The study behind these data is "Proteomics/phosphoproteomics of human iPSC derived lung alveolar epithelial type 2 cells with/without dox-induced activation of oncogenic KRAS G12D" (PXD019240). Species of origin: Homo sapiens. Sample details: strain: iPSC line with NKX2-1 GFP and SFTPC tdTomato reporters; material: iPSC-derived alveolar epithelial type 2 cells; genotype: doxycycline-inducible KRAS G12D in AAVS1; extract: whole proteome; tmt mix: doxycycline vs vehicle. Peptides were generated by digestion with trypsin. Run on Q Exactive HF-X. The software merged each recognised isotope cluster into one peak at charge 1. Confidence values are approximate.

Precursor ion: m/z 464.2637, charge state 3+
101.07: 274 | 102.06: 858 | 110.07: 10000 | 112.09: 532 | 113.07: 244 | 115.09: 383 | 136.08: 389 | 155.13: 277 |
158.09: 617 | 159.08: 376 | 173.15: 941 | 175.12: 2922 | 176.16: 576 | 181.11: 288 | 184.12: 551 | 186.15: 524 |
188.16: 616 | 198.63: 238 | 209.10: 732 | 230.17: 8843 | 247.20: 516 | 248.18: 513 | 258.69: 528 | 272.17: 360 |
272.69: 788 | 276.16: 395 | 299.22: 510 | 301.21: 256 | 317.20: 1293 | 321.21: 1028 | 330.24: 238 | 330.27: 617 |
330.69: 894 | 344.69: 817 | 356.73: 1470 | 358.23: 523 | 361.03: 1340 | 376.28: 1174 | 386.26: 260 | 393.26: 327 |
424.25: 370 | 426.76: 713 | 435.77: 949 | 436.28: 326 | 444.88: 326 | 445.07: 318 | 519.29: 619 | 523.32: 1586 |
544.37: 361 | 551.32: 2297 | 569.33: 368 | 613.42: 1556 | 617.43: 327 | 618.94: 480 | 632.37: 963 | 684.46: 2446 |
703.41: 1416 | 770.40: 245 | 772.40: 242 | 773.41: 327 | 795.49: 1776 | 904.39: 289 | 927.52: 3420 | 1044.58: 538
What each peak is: 175.12: y1, 519.29: y5, 632.37: y6, 703.41: y7, 317.20: b1, 551.32: b3, 276.16: b3++, 344.69: b4++, 158.09: y1-NH3, 386.26: a2, 523.32: a3, 110.07: H immonium, 112.09: R-NH3 immonium, 230.17: intact tag
Candidates, best first:
- (+229.16)-SPHHALGLSSR | 0.98
Chemical formula: C57[13C]4H100N19[15N]O17
Calculated mass: 1389.7680 Da
Intensity explained: 49%
Cleavages seen: 6 of 10